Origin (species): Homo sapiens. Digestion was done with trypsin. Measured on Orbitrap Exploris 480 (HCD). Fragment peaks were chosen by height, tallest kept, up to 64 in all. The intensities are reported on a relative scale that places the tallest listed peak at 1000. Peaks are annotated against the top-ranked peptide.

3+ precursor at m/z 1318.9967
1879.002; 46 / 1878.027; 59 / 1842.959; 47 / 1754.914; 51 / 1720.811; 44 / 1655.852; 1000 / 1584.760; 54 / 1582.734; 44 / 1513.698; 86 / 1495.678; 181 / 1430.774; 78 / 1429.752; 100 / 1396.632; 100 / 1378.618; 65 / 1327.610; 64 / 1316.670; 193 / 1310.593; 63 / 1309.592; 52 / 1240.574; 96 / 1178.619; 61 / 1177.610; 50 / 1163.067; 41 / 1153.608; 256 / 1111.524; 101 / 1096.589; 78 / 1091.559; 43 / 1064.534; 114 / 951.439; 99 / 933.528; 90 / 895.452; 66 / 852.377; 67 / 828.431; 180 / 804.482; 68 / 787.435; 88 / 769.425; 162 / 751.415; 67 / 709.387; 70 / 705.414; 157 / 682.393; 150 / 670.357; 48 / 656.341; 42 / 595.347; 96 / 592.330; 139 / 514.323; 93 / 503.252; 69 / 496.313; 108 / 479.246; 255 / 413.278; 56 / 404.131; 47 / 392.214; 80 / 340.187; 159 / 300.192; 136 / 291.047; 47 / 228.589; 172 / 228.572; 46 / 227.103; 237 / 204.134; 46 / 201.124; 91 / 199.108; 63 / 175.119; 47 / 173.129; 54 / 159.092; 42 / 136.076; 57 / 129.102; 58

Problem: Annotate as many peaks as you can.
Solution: 204.134 (y(2) +GK), 392.214 (y(4) +ST), 479.246 (y(5) +S), 592.330 (y(6) +I), 705.414 (y(7) +L), 804.482 (y(8) +V), 933.528 (y(9) +E), 1096.589 (y(10) +Y), 1153.608 (y(11) +G), 1316.670 (y(12) +Y), 1429.752 (y(13) +L), 1655.852 (y(15) +PE), 828.431 (y(15) 2+), 1754.914 (y(16) +V), 201.124 (b(2) +TV), 300.192 (b(3) +V), 413.278 (b(4) +L), 514.323 (b(5) +T), 787.435 (b(7) +WS), 129.102 (y(1)-H2O), 496.313 (b(5)-H2O), 682.393 (b(6)-H2O), 769.425 (b(7)-H2O), 173.129 (a(2)), 199.108 (int(PE-CO)), 227.103 (int(PE)), 340.187 (int(PEL)), 503.252 (int(PELY)), 595.347 (int(PPSSLI)), 136.076 (immonium Y), 159.092 (immonium W)

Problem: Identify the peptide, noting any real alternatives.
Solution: TVVLTWSPPSSLINGETDESSVPELYGYEVLISSTGK (99%)

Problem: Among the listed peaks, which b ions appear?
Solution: b2, b3, b4, b5 and b7.

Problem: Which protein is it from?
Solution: Fibronectin type-III domain-containing protein 3A (FNDC3A, Q9Y2H6), residues 281 to 317.

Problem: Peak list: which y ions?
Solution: y2, y4, y5, y6, y7, y8, y9, y10, y11, y12, y13, y15 and y16.

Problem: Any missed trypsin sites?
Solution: Missed cleavages: none.